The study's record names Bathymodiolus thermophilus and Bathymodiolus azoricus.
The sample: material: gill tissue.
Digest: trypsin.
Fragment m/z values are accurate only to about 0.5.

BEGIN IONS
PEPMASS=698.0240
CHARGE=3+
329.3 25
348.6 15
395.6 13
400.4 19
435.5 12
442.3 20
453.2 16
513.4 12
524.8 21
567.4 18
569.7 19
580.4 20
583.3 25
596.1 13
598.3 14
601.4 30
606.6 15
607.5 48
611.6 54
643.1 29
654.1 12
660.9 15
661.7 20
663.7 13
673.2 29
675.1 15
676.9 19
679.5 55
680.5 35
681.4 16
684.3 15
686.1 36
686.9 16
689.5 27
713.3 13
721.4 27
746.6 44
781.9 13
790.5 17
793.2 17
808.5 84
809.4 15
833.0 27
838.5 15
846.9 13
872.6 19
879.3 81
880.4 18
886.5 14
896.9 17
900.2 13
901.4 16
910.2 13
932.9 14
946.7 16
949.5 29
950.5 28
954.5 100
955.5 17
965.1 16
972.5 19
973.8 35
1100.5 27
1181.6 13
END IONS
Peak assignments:
583.3  b6-H2O
601.4  b6
607.5  b12 2+
611.6  y11 2+
643.1  b13 2+
660.9  y12 2+
686.1  b14 2+
721.4  y6
746.6  y14 2+
781.9  y15 2+
808.5  y7
809.4  y7 M+1
838.5  y16 2+
879.3  y8
880.4  y8 M+1
900.2  b18 2+
946.7  y18 2+
973.8  b19 2+
1100.5  b11
Call: SITDLAGNVN[Deamidated]NIASADQIFK (0.35); SITDLAGN[Deamidated]VNNIASADQIFK (0.35); SITDLAGNVNN[Deamidated]IASADQIFK (0.25)
Localization is not certain.
Precursor neutral mass: 2091.050 Da